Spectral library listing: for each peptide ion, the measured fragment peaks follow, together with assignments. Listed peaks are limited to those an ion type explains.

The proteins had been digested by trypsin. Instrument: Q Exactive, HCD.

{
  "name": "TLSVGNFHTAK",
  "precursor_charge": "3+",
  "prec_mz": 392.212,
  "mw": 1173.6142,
  "mz": [110.072,120.081,129.103,130.087,147.113,187.144,200.139,215.140,301.186,319.198,603.327,774.390],
  "intensity": [0.335,0.265,0.347,0.251,0.421,1.000,0.036,0.123,0.112,0.071,0.068,0.444],
  "ion": ["imm. H","imm. F","y1-H2O","y1-NH3","y1","a2","y2-H2O","b2","y3-H2O","y3","y5","y7"]
}
Estimated confidence: 0.99

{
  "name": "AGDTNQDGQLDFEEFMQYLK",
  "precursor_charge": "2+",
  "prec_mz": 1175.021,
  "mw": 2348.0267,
  "mz": [101.072,120.081,129.066,129.103,130.087,136.076,147.113,216.098,217.082,243.110,244.093,260.107,260.198,301.115,327.130,345.141,358.134,407.176,423.169,423.261,441.173,442.158,459.183,533.310,534.297,551.320,570.217,587.241,682.362,685.243,702.270,742.264,759.289,829.431,869.334,870.326,887.346,958.472,983.409,1000.433,1087.515,1115.457,1234.584,1349.613,1462.697,1590.758,1647.776,1762.812,1873.852],
  "intensity": [0.144,0.254,0.141,0.230,0.196,0.187,0.470,0.186,0.136,0.221,0.365,0.112,0.413,0.110,0.215,0.336,0.151,0.117,0.110,0.712,0.303,0.438,0.597,0.121,0.207,0.591,0.557,0.401,0.657,0.250,0.387,0.145,0.166,0.542,0.126,0.211,0.228,0.489,0.137,0.147,0.449,0.127,0.598,1.000,0.809,0.135,0.567,0.428,0.119],
  "ion": ["a2","imm. F","b2","y1-H2O","y1-NH3","imm. Y","y1","a3","internal DT","internal NQ","b3","internal MQ","y2","internal QDG","b4-H2O","b4","internal NQD","internal FMQ","internal MQY","y3","b5-H2O","b5-NH3","b5","y4-H2O","y4-NH3","y4","b6-NH3","b6","y5","b7-NH3","b7","b8-NH3","b8","y6","b9-H2O","b9-NH3","b9","y7","b10-NH3","b10","y8","b11","y9","y10","y11","y12","y13","y14","y15-NH3"]
}
Estimated confidence: 0.99

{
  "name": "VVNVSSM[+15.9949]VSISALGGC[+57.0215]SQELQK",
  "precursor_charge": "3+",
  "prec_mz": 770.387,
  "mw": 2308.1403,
  "mz": [101.072,129.103,130.087,147.113,159.077,171.149,186.125,199.145,201.124,214.119,242.149,275.172,313.188,388.255,412.257,517.300,560.283,645.352,733.366,832.415,892.422,901.446,919.453,949.442,989.442,1006.464,1014.535,1101.553,1190.584,1277.609],
  "intensity": [0.104,0.276,0.178,0.371,0.069,0.302,0.084,0.255,0.084,0.079,0.070,0.097,0.243,0.148,0.127,0.087,0.103,0.073,0.111,0.164,0.117,0.145,0.111,0.343,0.085,1.000,0.076,0.085,0.154,0.169],
  "ion": ["imm. Q","y1-H2O","y1-NH3","y1","internal SA","a2","internal VN-CO","b2","internal SI","internal VN","internal LQ","y2","b3","y3","b4","y4","y10²⁺","y5","b7","b8","y7","b9-H2O","b9","y8","y9-NH3","y9","b10-H2O","b11-H2O","y11","y12"]
}
Estimated confidence: 0.99

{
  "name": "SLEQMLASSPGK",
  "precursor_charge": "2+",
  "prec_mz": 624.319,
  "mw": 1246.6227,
  "mz": [101.071,102.055,129.102,130.087,147.113,173.129,183.113,201.123,204.136,240.098,258.109,301.188,312.157,330.166,388.221,450.736,458.225,475.253,546.289,589.270,659.373,790.412,901.454,918.473,1029.507,1030.490,1047.512],
  "intensity": [0.133,0.118,0.141,0.064,0.145,1.000,0.069,0.486,0.101,0.199,0.187,0.543,0.056,0.109,0.204,0.062,0.092,0.238,0.418,0.067,0.427,0.331,0.105,0.211,0.061,0.052,0.320],
  "ion": ["imm. Q","imm. E","y1-H2O","y1-NH3","y1","a2","b2-H2O","b2","y2","internal EQ-H2O","internal EQ","y3","b3-H2O","b3","y4","y9-H2O²⁺","b4","y5","y6","b5","y7","y8","y9-NH3","y9","y10-H2O","y10-NH3","y10"]
}
Estimated confidence: 0.99